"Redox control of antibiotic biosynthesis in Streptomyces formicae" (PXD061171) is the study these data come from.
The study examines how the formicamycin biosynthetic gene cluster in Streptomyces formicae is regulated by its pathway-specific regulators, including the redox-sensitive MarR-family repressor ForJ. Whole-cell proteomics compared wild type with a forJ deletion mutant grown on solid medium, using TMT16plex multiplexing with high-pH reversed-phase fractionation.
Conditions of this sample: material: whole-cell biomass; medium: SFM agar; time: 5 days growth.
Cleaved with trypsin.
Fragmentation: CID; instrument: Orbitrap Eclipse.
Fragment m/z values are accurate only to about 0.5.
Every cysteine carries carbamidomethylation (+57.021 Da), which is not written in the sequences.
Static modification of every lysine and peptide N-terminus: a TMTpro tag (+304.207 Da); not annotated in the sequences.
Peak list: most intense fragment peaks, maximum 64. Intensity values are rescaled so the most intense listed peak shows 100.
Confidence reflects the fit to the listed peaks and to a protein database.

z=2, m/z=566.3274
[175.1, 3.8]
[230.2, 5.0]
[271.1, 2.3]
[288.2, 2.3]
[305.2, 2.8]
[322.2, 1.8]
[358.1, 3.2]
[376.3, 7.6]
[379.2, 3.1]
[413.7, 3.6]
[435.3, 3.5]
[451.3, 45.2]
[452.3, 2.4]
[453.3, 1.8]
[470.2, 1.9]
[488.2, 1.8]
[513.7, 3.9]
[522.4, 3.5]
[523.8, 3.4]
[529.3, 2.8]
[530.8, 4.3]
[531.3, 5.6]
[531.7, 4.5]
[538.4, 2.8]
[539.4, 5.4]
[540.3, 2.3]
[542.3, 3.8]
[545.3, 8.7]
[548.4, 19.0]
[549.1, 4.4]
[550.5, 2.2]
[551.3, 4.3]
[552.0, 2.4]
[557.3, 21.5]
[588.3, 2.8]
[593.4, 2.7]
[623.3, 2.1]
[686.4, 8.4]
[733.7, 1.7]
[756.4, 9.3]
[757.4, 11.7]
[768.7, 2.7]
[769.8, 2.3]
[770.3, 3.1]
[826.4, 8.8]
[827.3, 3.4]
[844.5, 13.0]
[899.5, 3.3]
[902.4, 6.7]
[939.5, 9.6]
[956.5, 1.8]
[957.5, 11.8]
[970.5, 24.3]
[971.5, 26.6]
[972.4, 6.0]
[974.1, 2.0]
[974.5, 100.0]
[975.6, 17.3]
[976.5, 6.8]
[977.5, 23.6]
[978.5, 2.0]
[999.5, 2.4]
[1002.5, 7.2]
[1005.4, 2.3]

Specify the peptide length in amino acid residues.
Its length is 7 residues.

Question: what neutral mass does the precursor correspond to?
1130.640 Da. Working: subtract the proton mass 1.00728 from the m/z, then multiply by 2.

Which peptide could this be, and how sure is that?
AYFASLR (prob. 99%)

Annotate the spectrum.
557.3 [p-18^2+] | 844.5 [b5] | 957.5 [b6] | 757.4 [b4] | 939.5 [b6-18] | 756.4 [y6] | 826.4 [b5-18] | 686.4 [b3] | 376.3 [b1] | 539.4 [b2] | 175.1 [y1] | 827.3 [b5-18 isotope] | 358.1 [y3-17] | 593.4 [y5] | 288.2 [y2] | 540.3 [b2 isotope]

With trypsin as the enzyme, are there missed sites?
No missed sites.

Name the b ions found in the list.
b1, b2, b3, b4, b5 and b6.